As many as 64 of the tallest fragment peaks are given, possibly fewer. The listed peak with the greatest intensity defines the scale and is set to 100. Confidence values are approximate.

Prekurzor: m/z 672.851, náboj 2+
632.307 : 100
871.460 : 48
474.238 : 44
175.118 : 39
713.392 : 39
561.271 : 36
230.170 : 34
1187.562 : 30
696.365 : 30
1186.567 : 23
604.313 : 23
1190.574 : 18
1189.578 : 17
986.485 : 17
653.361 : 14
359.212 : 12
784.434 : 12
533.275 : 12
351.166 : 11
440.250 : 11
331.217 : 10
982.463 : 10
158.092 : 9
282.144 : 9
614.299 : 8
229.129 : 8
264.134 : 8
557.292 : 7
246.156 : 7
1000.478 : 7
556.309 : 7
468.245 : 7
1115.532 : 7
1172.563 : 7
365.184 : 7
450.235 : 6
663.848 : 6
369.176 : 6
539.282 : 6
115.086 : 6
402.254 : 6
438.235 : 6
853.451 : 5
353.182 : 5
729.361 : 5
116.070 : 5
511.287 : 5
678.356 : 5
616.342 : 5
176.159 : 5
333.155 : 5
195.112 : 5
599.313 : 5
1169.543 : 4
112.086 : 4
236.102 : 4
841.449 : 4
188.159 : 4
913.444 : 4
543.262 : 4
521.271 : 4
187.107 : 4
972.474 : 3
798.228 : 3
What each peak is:
| m/z | ion |
|---|---|
| 632.307 | b4 |
| 871.460 | y9 |
| 474.238 | b2 |
| 175.118 | y1 |
| 713.392 | y7 |
| 561.271 | b3 |
| 230.170 | tag ion |
| 696.365 | y7-17 |
| 604.313 | a4 |
| 986.485 | y10 |
| 359.212 | b1 |
| 784.434 | y8 |
| 533.275 | a3 |
| 331.217 | a1 |
| 982.463 | b8-18 |
| 158.092 | y1-17 |
| 282.144 | internal PPS |
| 614.299 | b4-18 |
| 229.129 | y2-17 |
| 264.134 | internal PPS-18 |
| 246.156 | y2 |
| 1000.478 | b8 |
| 468.245 | internal PPSSV |
| 663.848 | precursor-18(2+) |
| 369.176 | internal PPSS |
| 539.282 | internal PPSSVA |
| 853.451 | y9-18 |
| 353.182 | internal SAPP |
| 729.361 | b5 |
| 616.342 | y6 |
| 195.112 | internal PP |
| 599.313 | y6-17 |
| 112.086 | imm R-17 |
| 913.444 | b7 |
| 543.262 | b3-18 |
| 187.107 | internal SV |
Leading candidate: [TMT6plex]-EDSAPPSSVAR
P(correct): 99%
Not ruled out: -
Measured neutral mass: 1343.687 Da
Order taken from the database: P6-S7

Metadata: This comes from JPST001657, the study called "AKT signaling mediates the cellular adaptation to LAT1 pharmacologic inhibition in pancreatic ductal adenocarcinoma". The specimen is from Homo sapiens. Recorded for this sample: strain: MIA PaCa-2; material: cells. Digestion enzyme: trypsin. Source instrument: Q Exactive.